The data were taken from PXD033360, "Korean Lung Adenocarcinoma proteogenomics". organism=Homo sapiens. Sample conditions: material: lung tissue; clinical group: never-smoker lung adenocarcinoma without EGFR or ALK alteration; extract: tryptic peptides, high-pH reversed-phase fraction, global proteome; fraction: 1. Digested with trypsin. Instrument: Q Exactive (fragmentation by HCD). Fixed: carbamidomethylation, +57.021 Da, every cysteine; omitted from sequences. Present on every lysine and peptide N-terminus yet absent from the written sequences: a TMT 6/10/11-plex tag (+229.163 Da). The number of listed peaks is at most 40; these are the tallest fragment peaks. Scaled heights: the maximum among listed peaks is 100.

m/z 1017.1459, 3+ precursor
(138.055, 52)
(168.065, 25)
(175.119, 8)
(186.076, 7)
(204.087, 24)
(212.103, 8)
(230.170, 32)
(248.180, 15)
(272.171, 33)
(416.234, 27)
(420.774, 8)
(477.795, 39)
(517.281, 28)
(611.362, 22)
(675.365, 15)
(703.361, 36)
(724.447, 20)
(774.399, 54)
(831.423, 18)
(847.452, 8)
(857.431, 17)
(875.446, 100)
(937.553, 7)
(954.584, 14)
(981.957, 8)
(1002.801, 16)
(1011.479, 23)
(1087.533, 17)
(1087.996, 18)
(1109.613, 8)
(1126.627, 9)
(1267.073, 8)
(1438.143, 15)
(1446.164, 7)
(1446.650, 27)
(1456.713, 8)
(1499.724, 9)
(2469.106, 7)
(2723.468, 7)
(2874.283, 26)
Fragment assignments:
mz,ion
875.446,b6
774.399,b5
477.795,y8++
703.361,b4
272.171,y2
230.170,intact tag
517.281,b3
416.234,b2
1011.479,parent-NH3+++
611.362,y5-NH3
724.447,y6-NH3
1087.996,y19++
857.431,b6-H2O
675.365,a4
954.584,y8
1499.724,y13-NH3
1126.627,y10
420.774,y7++
1267.073,y22++
847.452,a6
1109.613,y10-NH3
212.103,internal PN
175.119,y1
937.553,y8-NH3
Plausible peptides:
1) GETWATPNCSEATCEGN[+0.9840]NVISLRPR - 90%
Elemental formula: C123[13C]4H202N37[15N]O45S2
Intensity explained: 66%
Backbone bonds with an ion: 10 of 24
Protein's organism: Homo sapiens
Measured neutral mass: 3048.416 Da
Order taken from the database: G1-E2, P7-E15, G16-N17, V19-R23